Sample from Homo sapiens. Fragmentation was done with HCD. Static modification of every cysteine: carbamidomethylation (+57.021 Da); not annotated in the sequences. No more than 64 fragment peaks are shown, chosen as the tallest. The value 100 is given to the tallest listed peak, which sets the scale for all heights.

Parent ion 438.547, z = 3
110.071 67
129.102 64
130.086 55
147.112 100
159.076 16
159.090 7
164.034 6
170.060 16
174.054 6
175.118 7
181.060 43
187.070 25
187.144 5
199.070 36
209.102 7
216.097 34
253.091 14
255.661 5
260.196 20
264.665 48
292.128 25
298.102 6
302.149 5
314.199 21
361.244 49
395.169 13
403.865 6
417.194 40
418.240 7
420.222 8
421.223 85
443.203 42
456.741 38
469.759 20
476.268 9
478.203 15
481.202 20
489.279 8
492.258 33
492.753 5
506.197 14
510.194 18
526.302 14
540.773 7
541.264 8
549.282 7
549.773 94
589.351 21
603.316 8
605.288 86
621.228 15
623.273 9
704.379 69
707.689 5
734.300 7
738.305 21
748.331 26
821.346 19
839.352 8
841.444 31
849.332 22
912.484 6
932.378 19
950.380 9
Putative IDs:
- SQDAAHDLDTLK, high
Modified residues: none
Molecular formula: C54H88N16O22
Backbone bonds with an ion: 10 of 11
Protein match: Dual specificity protein phosphatase 19 (DUSP19, Q8WTR2)
Taxon: Homo sapiens
Fragment matches:
110.071 67 imm(H)
129.102 64 y1-18
130.086 55 y1-17
147.112 100 y1
159.076 16 internal-DA-28
159.090 7 unknown
164.034 6 unknown
170.060 16 unknown
174.054 6 unknown
175.118 7 unknown
181.060 43 unknown
187.070 25 internal-DA
187.144 5 unknown
199.070 36 b2-17
209.102 7 internal-AH
216.097 34 b2
253.091 14 internal-HD
255.661 5 unknown
260.196 20 y2
264.665 48 unknown
292.128 25 unknown
298.102 6 unknown
302.149 5 unknown
314.199 21 unknown
361.244 49 y3
395.169 13 internal-DAAH
403.865 6 unknown
417.194 40 unknown
418.240 7 unknown
420.222 8 unknown
421.223 85 y7(2+)
443.203 42 unknown
456.741 38 y8(2+)
469.759 20 unknown
476.268 9 y4
478.203 15 unknown
481.202 20 internal-HDLD
489.279 8 unknown
492.258 33 y9(2+)
492.753 5 unknown
506.197 14 unknown
510.194 18 unknown
526.302 14 unknown
540.773 7 y10-18(2+)
541.264 8 y10-17(2+)
549.282 7 unknown
549.773 94 y10(2+)
589.351 21 y5
603.316 8 unknown
605.288 86 y11-17(2+)
621.228 15 unknown
623.273 9 unknown
704.379 69 y6
707.689 5 unknown
734.300 7 unknown
738.305 21 unknown
748.331 26 unknown
821.346 19 b8-17
839.352 8 unknown
841.444 31 y7
849.332 22 unknown
912.484 6 unknown
932.378 19 unknown
950.380 9 unknown